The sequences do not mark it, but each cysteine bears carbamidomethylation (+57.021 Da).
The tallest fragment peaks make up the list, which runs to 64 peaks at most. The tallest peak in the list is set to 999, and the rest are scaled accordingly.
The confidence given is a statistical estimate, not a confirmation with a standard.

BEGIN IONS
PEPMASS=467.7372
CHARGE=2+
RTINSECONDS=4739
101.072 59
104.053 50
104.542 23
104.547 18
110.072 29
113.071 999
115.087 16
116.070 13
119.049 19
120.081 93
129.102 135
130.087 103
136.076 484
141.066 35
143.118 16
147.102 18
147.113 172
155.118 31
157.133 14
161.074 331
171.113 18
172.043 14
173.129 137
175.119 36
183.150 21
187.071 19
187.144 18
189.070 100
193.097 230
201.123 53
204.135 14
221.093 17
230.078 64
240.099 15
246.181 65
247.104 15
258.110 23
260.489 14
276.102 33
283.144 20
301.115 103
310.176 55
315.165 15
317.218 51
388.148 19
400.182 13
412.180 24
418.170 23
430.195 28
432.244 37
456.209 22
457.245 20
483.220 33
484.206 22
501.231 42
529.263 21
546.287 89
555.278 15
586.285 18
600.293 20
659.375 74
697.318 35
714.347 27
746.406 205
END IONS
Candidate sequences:
* GMSLNDAVK (confidence 99%)
Modified residues: none | Molecular formula: C38H67N11O14S | Monoisotopic mass: 933.4590 Da | Precursor error: +0.9 ppm | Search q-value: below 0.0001 | Protein match: Peptidase, S41 family (L490_0031, A0ABR4R8C3) | Location: 159-167 | Measured neutral mass: 933.460 Da
Peak identities:
mz,ion
147.113,y1
246.181,y2
317.218,y3
432.244,y4
546.287,y5
659.375,y6
746.406,y7
189.070,b2
276.102,b3
129.102,y1-H2O
130.087,y1-NH3
529.263,y5-NH3
161.074,a2
301.115,int. NDA
315.165,int. SLN
400.182,int. NDAV
430.195,int. SLND
104.053,immonium M

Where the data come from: Sample source (organism): Bordetella bronchiseptica. Sample details: material: cells; medium: Stainer-Scholte medium. Proteolytic enzyme: trypsin. Run on Q Exactive.